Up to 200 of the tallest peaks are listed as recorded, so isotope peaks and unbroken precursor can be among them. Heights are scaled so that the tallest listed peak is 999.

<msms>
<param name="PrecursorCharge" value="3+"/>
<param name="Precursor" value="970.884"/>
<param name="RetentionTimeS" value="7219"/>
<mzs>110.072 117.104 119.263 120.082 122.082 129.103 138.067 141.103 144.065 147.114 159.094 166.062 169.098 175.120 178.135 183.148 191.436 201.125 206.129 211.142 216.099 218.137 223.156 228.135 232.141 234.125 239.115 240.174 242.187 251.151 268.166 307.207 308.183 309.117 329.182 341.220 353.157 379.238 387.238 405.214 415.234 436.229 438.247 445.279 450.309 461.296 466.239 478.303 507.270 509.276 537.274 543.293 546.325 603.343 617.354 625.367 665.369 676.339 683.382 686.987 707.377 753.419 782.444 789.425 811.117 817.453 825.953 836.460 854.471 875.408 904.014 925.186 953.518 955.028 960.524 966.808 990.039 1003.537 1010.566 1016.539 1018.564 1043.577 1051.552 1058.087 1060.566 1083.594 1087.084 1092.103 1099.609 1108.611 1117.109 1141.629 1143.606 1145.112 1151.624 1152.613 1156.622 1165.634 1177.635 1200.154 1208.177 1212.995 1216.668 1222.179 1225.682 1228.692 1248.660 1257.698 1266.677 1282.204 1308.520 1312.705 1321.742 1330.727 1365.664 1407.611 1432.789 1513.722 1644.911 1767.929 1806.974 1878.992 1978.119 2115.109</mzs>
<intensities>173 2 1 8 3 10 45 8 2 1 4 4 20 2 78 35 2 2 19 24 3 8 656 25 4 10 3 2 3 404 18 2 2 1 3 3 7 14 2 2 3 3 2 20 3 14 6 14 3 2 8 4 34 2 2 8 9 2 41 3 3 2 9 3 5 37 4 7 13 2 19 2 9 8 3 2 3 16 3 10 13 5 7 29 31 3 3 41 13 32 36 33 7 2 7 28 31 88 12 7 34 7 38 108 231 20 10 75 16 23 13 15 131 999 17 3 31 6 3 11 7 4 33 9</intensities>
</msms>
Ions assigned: [(1330.727, "y24++"), (223.156, "a2+"), (251.151, "b2+"), (1225.682, "y22++"), (110.072, "immonium H"), (1321.742, "y24-H2O++"), (1092.103, "y19++"), (683.382, "y6+"), (1216.668, "y22-H2O++"), (183.148, "IP-CO internal"), (546.325, "y5+"), (1141.629, "y20++"), (228.135, "NI internal"), (211.142, "IP internal"), (1282.204, "y23++"), (169.098, "PA internal"), (445.279, "y4+"), (1228.692, "y11+"), (904.014, "y16++"), (268.166, "PAV internal"), (461.296, "b4+"), (478.303, "PLPAV internal"), (1018.564, "y18++"), (129.103, "y1-H2O+"), (1016.539, "y9+"), (782.444, "y7+"), (665.369, "y6-H2O+"), (120.082, "immonium F"), (625.367, "PLPAVF internal"), (141.103, "PA-CO internal"), (353.157, "HTN internal"), (466.239, "HTNI internal"), (543.293, "PAVFQ internal"), (415.234, "PAVF internal"), (216.099, "TN internal"), (239.115, "HT internal"), (1083.594, "y19-NH3++"), (329.182, "TNI internal"), (201.125, "y2-NH3+"), (147.114, "y1+")]
Proposed sequence: HIPLPAVFQTPIRPDIVSFVHTNIAK
Conf.: 90%
Other candidates: none
Modifications: none; Formula: C137H216N36O34; Bonds covered: 14 of 25; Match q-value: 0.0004; Protein match: Large ribosomal subunit protein uL4 (GSPATT00023827001, Q3SEA6); Location: 22-47; Observed mass: 2909.630 Da; Order not fixed by the main ion series: H1-I2, P5-A6, Q9-T10, P11-D15, I16-V17, S18-F19, N23-A25

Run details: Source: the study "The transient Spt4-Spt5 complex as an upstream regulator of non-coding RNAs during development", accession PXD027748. This one is from Paramecium tetraurelia. The study examines the role of the Spt4-Spt5 elongation complex in germline non-coding transcription during meiosis in Paramecium tetraurelia. Cells expressing 3xFLAG-tagged Spt4mB or Spt5m, and control cells, were harvested at the start of the sexual cycle, and anti-FLAG pull-downs were analysed by mass spectrometry to identify interacting proteins. Sample conditions: material: whole-cell extract; time: beginning of sexual cycle (meiosis); medium: WGP medium, then starved; extract: anti-FLAG immunoprecipitate. The proteins had been digested by trypsin. The instrument was Q Exactive.